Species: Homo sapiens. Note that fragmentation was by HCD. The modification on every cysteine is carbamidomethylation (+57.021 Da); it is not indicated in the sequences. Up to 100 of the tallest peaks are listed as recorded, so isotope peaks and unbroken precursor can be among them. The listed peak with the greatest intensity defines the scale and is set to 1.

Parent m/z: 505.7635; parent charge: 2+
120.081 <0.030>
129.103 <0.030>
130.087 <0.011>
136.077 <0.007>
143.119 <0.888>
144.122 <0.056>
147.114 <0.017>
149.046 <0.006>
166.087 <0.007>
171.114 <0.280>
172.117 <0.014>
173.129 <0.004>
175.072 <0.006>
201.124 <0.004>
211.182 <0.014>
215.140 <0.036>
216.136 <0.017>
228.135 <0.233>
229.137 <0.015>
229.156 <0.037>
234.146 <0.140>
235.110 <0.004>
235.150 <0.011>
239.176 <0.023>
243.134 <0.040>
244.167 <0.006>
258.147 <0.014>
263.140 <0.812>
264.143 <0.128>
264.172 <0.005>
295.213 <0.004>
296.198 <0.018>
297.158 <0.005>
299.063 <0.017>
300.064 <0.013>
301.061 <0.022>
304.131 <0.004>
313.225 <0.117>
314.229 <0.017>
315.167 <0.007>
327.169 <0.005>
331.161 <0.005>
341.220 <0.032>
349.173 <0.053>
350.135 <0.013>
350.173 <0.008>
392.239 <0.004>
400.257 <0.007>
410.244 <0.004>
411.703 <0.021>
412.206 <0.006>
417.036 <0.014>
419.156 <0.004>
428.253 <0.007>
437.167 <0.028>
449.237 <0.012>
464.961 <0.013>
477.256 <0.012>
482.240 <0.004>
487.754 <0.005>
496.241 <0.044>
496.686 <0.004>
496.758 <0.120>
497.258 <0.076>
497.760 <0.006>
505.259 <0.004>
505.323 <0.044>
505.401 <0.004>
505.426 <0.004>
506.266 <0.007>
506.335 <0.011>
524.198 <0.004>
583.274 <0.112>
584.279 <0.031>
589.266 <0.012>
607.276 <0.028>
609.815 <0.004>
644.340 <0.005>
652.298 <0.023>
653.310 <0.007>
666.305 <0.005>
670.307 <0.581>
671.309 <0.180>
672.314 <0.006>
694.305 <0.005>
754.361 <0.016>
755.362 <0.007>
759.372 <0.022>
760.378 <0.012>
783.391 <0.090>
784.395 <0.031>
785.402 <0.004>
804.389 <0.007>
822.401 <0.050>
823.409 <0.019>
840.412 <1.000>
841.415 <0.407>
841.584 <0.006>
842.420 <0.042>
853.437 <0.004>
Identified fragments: immonium F = 120.081; y(1)-H2O = 129.103; y(1)-NH3 = 130.087; a(2) = 143.119; a(2) M+1 = 144.122; y(1) = 147.114; b(2) = 171.114; b(2) M+1 = 172.117; internal LS-CO = 173.129; internal SS = 175.072; internal LS = 201.124; y(2)-H2O = 216.136; b(3) = 228.135; b(3) M+1 = 229.137; y(2) = 234.146; internal SF = 235.110; y(2) M+1 = 235.150; internal GLS = 258.147; a(4) = 313.225; a(4) M+1 = 314.229; y(3)-H2O = 331.161; b(4) = 341.220; y(3) = 349.173; internal SFD = 350.135; a(5) = 400.257; b(5)-H2O = 410.244; y(8)-H2O(2+) = 411.703; y(8)-H2O(2+) M+1 = 412.206; b(5) = 428.253; internal SSFD = 437.167; y(9)(2+) = 477.256; y(4) = 496.241; precursor-H2O(2+) = 496.758; precursor-H2O(2+) M+1 = 497.258; precursor-H2O(2+) M+2 = 497.760; y(5) = 583.274; y(5) M+1 = 584.279; b(7)-H2O = 644.340; y(6)-H2O = 652.298; y(6) = 670.307; y(6) M+1 = 671.309; y(6) M+2 = 672.314; b(8)-H2O = 759.372; b(8)-H2O M+1 = 760.378; y(7) = 783.391; y(7) M+1 = 784.395; y(7) M+2 = 785.402; y(8)-H2O = 822.401; y(8)-H2O M+1 = 823.409; y(8) = 840.412; y(8) M+1 = 841.415; y(8) M+2 = 842.420
Putative peptide: GIGLSSFDSK
Confidence: 99%
PTMs: none
Formula: C44H71N11O16
Calculated monoisotopic mass: 1009.5080 Da
Error: +4.4 ppm
Intensity explained: 77%
Backbone bonds with an ion: 9 of 9
From protein: Tubby-related protein 3 (TULP3, O75386)
Position in protein: 429-438
Taxon: Homo sapiens